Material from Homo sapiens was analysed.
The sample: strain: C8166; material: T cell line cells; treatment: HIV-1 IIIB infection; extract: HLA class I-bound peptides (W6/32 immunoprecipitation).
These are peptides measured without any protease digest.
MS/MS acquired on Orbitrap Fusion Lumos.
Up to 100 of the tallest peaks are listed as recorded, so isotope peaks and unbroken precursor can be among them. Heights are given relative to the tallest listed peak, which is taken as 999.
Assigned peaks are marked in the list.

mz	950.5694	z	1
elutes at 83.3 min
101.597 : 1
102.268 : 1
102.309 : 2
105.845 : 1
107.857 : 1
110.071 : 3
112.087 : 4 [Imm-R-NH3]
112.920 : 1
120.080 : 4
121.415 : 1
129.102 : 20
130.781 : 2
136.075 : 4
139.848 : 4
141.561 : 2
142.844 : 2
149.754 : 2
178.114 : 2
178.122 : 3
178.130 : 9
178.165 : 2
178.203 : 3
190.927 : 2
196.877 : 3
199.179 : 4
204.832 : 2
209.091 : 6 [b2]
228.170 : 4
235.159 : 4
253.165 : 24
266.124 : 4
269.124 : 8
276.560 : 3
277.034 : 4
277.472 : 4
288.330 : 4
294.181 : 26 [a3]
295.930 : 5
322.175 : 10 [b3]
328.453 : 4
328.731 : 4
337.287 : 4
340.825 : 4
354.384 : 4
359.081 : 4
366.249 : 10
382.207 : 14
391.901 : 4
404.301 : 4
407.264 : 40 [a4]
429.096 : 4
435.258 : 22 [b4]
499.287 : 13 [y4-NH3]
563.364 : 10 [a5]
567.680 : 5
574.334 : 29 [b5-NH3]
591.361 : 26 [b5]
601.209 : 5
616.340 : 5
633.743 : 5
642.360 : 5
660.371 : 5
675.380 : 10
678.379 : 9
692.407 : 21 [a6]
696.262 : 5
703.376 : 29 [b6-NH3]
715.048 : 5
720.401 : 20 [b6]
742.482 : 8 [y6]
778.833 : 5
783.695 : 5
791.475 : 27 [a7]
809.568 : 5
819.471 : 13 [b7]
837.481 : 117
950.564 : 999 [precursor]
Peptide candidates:
1. [-17.0265]-QPLLREVL	99%
Mods: cyclisation to pyroglutamate on the N-terminus
Formula: C44H75N11O12
Monoisotopic mass: 949.5597 Da
Explained intensity: 77%
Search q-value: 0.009
Stretches of unproven order: Q1-P2